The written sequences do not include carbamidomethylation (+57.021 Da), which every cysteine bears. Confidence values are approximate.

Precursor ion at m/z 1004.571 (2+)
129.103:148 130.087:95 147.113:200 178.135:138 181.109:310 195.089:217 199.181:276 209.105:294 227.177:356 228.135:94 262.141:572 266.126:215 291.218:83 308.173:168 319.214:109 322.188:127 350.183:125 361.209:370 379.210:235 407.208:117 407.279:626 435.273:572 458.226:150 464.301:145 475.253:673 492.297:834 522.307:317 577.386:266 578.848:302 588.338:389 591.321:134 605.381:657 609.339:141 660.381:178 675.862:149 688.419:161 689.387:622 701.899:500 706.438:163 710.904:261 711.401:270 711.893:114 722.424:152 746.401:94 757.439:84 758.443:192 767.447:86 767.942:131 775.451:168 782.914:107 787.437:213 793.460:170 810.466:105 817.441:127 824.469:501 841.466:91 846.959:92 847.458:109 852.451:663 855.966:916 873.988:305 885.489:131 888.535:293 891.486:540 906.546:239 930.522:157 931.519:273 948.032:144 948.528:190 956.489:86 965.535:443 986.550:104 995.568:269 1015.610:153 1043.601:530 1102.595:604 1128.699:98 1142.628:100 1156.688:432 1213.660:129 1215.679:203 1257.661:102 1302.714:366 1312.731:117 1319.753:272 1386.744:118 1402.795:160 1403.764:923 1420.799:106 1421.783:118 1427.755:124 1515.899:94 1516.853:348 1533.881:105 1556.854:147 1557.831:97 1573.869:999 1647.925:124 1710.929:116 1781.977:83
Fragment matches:
mz,ion
147.113,y1
262.141,y2
361.209,y3
475.253,y4
588.338,y5
689.387,y6
852.451,y7
965.535,y8
1102.595,y9
1215.679,y10
1302.714,y11
1403.764,y12
1516.853,y13
1573.869,y14
787.437,y14++
1710.929,y15
855.966,y15++
1781.977,y16
891.486,y16++
948.032,y17++
227.177,b2
435.273,b4
492.297,b5
605.381,b6
793.460,b8
906.546,b9
1043.601,b10
522.307,b10++
1156.688,b11
578.848,b11++
1319.753,b12
660.381,b12++
1420.799,b13
710.904,b13++
1533.881,b14
767.447,b14++
1647.925,b15
824.469,b15++
931.519,b17++
129.103,y1-H2O
130.087,y1-NH3
458.226,y4-NH3
1386.744,y12-NH3
1556.854,y14-NH3
846.959,y15-H2O++
847.458,y15-NH3++
688.419,b7-H2O
775.451,b8-H2O
888.535,b9-H2O
1402.795,b13-H2O
701.899,b13-H2O++
758.443,b14-H2O++
199.181,a2
407.279,a4
464.301,a5
577.386,a6
1015.610,a10
1128.699,a11
995.568,parent-H2O++
181.109,int(AH-CO)
195.089,int(HG)
209.105,int(AH)
228.135,int(LN)
266.126,int(AHG)
308.173,int(HGI)
322.188,int(LAH)
379.210,int(LAHG)
711.401,b13++ 13C
767.942,b14++ 13C
948.528,y17++ 13C
Best candidate: ILAHGITSLHLYTLNVDK
ID confidence: 0.99
Elemental formula: C92H150N24O26
Monoisotopic mass: 2007.1153 Da
Share of listed intensity explained: 86%
Bonds covered: 17 of 17
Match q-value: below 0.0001
Observed mass: 2007.127 Da
Order taken from the database: none

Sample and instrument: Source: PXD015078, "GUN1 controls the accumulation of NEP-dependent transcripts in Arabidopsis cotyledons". The sample material stems from Arabidopsis thaliana. The sample was digested using trypsin. Instrument of acquisition: Q Exactive.